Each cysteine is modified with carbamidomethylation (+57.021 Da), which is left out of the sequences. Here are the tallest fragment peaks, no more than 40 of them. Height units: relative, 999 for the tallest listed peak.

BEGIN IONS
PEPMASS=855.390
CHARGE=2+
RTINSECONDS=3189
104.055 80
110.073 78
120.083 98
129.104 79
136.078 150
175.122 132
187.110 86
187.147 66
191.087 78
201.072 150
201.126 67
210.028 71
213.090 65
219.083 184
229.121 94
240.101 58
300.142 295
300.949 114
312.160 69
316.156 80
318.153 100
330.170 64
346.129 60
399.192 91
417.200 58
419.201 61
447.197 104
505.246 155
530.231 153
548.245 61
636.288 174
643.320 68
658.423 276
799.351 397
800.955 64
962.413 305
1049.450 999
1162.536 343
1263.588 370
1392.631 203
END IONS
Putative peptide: MSVETISYYMSNER, 0.99
Chemical formula: C72H112N18O26S2 | Calculated monoisotopic mass: 1708.7437 Da | Matched intensity: 81% | Protein match: MurR/RpiR family transcriptional regulator (BTBSAS_20054, A0A1D2K6E9) | Protein positions: 201-214 | Measured neutral mass: 1708.765 Da | Order not shown by the fragments: M1-S2, S11-E13
Marked peaks:
ion	m/z
y1	175.122
y4	505.246
y5	636.288
y6	799.351
y7	962.413
y8	1049.450
y9	1162.536
y10	1263.588
y11	1392.631
b2	219.083
b3	318.153
b4	447.197
b5	548.245
b2-H2O	201.072
b3-H2O	300.142
b5-H2O	530.231
b6-H2O	643.320
a2	191.087
a4	419.201
internal SV	187.110
internal IS	201.126
internal VE	229.121
internal VET-H2O	312.160
internal SVE	316.156
internal VET	330.170
immonium M	104.055
immonium Y	136.078

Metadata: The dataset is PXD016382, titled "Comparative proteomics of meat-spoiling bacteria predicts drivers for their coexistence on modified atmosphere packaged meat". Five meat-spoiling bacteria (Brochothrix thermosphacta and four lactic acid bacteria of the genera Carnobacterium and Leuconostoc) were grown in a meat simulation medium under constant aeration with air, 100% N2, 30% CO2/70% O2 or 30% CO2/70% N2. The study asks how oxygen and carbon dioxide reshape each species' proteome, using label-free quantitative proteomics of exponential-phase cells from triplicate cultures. Conditions of this sample: material: bacterial cells; medium: meat simulation medium; time: exponential growth phase. The digest was prepared with trypsin. Instrument used: Q Exactive HF-X. Fragmentation used: HCD.